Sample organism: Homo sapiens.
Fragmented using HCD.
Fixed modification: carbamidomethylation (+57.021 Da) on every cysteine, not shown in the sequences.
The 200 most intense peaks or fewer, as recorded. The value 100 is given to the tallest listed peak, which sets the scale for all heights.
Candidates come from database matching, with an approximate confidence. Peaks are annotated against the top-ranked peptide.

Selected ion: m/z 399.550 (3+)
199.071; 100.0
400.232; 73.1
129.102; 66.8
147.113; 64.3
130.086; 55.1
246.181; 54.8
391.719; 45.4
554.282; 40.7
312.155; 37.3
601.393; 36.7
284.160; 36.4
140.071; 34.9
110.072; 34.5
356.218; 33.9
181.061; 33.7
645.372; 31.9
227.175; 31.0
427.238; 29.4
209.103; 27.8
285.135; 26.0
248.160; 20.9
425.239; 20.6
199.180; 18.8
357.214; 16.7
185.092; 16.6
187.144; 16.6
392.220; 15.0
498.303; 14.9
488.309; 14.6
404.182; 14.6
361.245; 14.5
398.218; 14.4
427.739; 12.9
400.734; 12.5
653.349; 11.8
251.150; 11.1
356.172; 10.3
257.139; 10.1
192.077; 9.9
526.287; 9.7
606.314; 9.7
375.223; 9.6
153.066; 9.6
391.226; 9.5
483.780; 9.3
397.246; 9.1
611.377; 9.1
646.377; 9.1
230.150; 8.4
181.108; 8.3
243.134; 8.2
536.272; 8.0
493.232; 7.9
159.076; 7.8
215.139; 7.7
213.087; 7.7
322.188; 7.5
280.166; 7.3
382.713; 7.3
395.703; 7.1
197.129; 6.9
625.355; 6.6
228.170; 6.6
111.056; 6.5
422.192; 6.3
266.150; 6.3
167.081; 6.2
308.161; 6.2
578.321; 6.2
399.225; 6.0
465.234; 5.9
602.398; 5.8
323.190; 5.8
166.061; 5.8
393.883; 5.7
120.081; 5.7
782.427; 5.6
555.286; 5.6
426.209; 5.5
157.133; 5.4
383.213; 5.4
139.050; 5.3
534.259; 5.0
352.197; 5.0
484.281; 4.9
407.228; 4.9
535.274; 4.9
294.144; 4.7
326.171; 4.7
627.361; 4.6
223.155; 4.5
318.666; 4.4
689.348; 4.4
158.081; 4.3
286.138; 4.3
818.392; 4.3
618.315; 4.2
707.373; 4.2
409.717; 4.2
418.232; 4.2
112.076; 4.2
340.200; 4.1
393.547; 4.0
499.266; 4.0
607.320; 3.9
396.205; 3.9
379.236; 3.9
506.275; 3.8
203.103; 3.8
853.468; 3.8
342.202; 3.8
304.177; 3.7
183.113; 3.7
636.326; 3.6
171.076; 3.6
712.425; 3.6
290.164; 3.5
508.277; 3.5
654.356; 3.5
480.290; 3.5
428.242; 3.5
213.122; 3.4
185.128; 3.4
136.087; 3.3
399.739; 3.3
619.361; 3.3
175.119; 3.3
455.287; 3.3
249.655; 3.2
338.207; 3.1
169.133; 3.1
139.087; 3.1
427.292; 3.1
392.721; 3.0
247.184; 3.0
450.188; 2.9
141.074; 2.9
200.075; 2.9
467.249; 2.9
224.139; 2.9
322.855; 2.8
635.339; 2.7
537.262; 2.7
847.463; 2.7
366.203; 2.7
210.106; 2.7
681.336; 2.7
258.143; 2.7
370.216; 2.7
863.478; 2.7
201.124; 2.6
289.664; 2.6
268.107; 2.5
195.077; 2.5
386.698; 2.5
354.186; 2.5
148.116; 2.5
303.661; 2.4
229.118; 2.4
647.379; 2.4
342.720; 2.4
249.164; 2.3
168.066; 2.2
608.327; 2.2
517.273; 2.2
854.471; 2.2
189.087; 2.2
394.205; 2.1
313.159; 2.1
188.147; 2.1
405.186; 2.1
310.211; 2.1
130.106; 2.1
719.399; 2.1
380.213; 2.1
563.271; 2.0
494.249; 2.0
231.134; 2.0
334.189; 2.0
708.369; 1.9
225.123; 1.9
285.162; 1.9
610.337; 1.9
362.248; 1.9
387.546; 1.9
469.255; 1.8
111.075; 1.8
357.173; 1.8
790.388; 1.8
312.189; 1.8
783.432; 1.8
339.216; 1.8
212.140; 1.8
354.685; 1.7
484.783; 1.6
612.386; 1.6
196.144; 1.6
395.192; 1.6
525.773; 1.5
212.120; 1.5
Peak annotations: 129.102 y1-H2O; 147.113 y1; 130.086 y1-NH3; 391.719 y6²⁺; 110.072 imm H; 645.372 y5; 427.238 y7²⁺; 248.160 y2; 392.220 y6²⁺ 13C; 498.303 y4; 361.245 y3; 398.218 internal-FHL; 427.739 y7²⁺ 13C; 356.172 internal-AHF; 483.780 y8²⁺; 646.377 y5 13C; 230.150 y2-H2O; 493.232 internal-AHFH; 213.087 b2-H2O; 322.188 internal-LAH; 382.713 y6-H2O²⁺; 422.192 internal-HFH; 399.225 internal-FHL 13C; 393.883 precursor-H2O³⁺ 13C; 120.081 imm F; 782.427 y6; 383.213 y6-H2O²⁺ 13C; 352.197 internal-HLT; 484.281 y8²⁺ 13C; 535.274 internal-HFHL; 326.171 b3-H2O; 627.361 y5-H2O; 818.392 b7-H2O; 418.232 y7-H2O²⁺; 393.547 precursor-H2O³⁺; 499.266 internal-FHLT; 203.103 a2; 853.468 y7; 480.290 y4-H2O; 428.242 y7²⁺ 13C2; 249.655 y4²⁺; 392.721 y6²⁺ 13C2; 322.855 y8³⁺; 681.336 b6-H2O; 148.116 y1 13C; 647.379 y5 13C2; 249.164 y2 13C; 854.471 y7 13C; 130.106 y1-H2O 13C; 231.134 y2-NH3; 334.189 internal-HLT-H2O; 285.162 y7³⁺; 362.248 y3 13C; 469.255 internal-LAHF; 111.075 imm H 13C; 357.173 internal-AHF 13C; 783.432 y6 13C; 484.783 y8²⁺ 13C2; 525.773 b9²⁺
Proposed sequence: ETLAHFHLTK
Probability correct: 0.90
Elemental formula: C55H85N15O15
Theoretical neutral mass: 1195.6350 Da
Matched intensity: 34%
Source protein: Hexokinase-1 (HK1, P19367)
Organism: Homo sapiens